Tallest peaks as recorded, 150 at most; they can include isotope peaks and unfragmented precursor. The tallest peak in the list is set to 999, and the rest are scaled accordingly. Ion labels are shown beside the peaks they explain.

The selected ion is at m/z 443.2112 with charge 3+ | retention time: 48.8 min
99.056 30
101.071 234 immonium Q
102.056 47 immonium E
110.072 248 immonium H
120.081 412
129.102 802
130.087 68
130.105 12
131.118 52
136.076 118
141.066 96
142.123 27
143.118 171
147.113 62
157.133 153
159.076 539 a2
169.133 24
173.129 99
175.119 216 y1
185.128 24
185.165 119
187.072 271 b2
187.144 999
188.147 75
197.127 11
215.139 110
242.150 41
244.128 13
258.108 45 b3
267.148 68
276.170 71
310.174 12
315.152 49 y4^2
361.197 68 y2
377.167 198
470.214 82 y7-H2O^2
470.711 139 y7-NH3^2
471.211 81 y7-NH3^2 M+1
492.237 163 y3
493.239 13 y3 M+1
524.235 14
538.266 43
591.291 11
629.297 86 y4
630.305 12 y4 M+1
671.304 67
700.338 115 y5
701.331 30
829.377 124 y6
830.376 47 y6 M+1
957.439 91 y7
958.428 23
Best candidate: DAALQEAHMWR (firm, 99%)
Chemical formula: C57H86N18O17S; Share of listed intensity explained: 40%; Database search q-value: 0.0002; Neutral mass: 1326.612 Da; Residues the ladder does not order: D1-A2

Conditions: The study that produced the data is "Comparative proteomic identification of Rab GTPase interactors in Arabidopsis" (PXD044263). The sample derives from Arabidopsis thaliana. The digestion used trypsin. The instrument was Q Exactive.